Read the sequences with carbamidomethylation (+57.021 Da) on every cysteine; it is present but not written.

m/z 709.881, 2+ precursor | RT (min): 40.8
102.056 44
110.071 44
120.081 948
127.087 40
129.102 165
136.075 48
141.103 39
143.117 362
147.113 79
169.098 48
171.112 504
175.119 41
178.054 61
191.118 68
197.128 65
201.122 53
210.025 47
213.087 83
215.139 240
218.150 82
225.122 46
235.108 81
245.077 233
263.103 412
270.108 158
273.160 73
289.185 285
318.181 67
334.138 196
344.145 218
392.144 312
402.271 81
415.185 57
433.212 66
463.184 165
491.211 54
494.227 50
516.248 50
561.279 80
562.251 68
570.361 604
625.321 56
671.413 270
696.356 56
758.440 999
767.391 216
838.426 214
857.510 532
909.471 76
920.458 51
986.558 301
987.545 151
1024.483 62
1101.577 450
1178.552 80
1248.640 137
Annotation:
147.113,y1
218.150,y2
289.185,y3
402.271,y4
570.361,y6
671.413,y7
758.440,y8
857.510,y9
986.558,y10
1101.577,y11
1248.640,y12
171.112,b2
318.181,b3
433.212,b4
562.251,b5
129.102,y1-H2O
201.122,y2-NH3
143.117,a2
141.103,int. PA-CO
169.098,int. PA
235.108,int. FD-CO
245.077,int. DE
263.103,int. FD
334.138,int. AFD
344.145,int. DEV
392.144,int. FDE
463.184,int. AFDE
491.211,int. FDEV
102.056,E immonium
120.081,F immonium
Call: VAFDEVSTPAIAAK
Assignment confidence: secure
Not ruled out: none found
Modified residues: none; Monoisotopic mass: 1417.7453 Da; Cleavages seen: 11 of 13; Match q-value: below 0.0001; Protein's organism: Amycolatopsis mediterranei; Measured neutral mass: 1417.747 Da; Residues the ladder does not order: V1-A2, P9-A10
Probable co-eluting peptide: ELGPDAAAAFTETK [z=2] - y5 625.321, y6 696.356, y7 767.391, y8 838.426, y9 909.471

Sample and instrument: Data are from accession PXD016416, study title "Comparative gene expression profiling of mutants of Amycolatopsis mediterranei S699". The sample comes from Amycolatopsis mediterranei S699. Conditions of this sample: material: cells. Protease for the digest: trypsin. The peptides were measured on Q Exactive.